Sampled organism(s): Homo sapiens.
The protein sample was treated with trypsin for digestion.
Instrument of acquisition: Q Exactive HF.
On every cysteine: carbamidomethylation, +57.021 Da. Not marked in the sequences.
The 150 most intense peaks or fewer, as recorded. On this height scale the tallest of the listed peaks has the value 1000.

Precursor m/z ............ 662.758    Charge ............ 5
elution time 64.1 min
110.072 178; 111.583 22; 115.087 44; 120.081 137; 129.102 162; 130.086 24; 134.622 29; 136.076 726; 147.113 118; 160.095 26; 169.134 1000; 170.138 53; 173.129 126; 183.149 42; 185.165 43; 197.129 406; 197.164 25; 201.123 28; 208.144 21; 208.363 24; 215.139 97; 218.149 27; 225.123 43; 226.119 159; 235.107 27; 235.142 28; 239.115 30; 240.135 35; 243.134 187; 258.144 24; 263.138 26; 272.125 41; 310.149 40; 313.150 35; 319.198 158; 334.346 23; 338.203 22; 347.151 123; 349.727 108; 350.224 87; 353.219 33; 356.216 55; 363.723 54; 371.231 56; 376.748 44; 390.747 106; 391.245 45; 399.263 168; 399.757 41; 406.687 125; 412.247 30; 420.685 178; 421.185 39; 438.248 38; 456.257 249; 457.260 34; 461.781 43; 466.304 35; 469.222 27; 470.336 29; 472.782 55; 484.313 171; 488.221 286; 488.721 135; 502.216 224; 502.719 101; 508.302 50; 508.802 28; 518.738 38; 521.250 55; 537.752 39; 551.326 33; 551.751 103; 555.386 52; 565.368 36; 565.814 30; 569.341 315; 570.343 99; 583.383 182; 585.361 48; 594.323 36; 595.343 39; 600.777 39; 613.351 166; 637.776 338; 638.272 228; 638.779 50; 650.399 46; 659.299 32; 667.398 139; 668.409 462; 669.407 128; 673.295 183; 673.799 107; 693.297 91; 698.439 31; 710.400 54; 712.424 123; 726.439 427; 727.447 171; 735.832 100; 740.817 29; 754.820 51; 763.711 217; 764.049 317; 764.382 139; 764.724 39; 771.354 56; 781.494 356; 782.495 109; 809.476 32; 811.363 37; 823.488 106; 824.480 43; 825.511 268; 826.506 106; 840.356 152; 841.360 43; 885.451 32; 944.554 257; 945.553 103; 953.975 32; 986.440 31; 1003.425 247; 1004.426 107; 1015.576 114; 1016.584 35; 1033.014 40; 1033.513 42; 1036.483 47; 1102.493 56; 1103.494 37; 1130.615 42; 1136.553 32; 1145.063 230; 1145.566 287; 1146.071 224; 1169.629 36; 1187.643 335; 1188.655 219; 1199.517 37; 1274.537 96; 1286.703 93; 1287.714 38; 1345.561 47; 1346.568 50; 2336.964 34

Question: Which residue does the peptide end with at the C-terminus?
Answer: The residue is lysine (K).

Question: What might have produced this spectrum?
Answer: IEKLELVPVPQSAHGDFYVGDAYLVLHTAK - very strong, 99%

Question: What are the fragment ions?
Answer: 110.07 is H immonium, 120.08 is F immonium, 129.10 is y_1-H2O, 130.09 is y_1-NH3, 136.08 is Y immonium, 147.11 is y_1, 169.13 is internal-VP-CO, 170.14 is internal-VP-CO isotope, 197.13 is internal-VP, 201.12 is y_2-NH3, 215.14 is a_2, 218.15 is y_2, 225.12 is b_2-H2O, 226.12 is internal-PQ, 235.11 is internal-AY, 235.14 is internal-YV-CO, 239.12 is internal-HT, 240.14 is internal-EK-H2O, 243.13 is b_2, 258.14 is internal-EK, 263.14 is internal-YV, 272.13 is internal-VGD, 310.15 is internal-HTA, 313.15 is internal-PQS, 319.20 is y_3, 353.22 is b_3-H2O, 356.22 is internal-LEL, 363.72 is b_6 2+, 371.23 is b_3, 438.25 is y_4-H2O, 456.26 is y_4, 457.26 is y_4 isotope, 461.78 is b_8 2+, 466.30 is b_4-H2O, 472.78 is y_8 2+, 484.31 is b_4, 508.30 is y_9 2+, 508.80 is y_9 2+ isotope, 521.25 is internal-PQSAH, 551.33 is y_5-H2O, 565.81 is y_10 2+, 569.34 is y_5, 570.34 is y_5 isotope, 585.36 is a_5, 594.32 is y_11 2+, 595.34 is b_5-H2O, 613.35 is b_5, 650.40 is y_6-H2O, 667.40 is b_12 2+, 668.41 is y_6, 669.41 is y_6 isotope, 726.44 is b_6, 727.45 is b_6 isotope, 763.71 is y_21 3+, 764.05 is y_21 3+ isotope, 764.38 is y_21 3+ 2nd isotope, 781.49 is y_7, 782.50 is y_7 isotope, 825.51 is b_7, 944.55 is y_8, 945.55 is y_8 isotope, 1130.62 is y_10, 1136.55 is y_21-NH3 2+, 1145.06 is y_21 2+, 1145.57 is y_21 2+ isotope, 1146.07 is y_21 2+ 2nd isotope, 1169.63 is y_11-H2O, 1187.64 is y_11, 1188.66 is y_11 isotope, 1286.70 is y_12, 1287.71 is y_12 isotope

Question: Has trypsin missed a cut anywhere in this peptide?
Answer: Yes: after K3 (1 in all).

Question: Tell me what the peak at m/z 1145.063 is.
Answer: Assignment for m/z 1145.063: y_21 2+, i.e. the last 21 residues (PQSAHGDFYVGDAYLVLHTAK), charge 2+.

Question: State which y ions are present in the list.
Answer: y1, y2, y3, y4, y5, y6, y7, y8, y9, y10, y11, y12 and y21.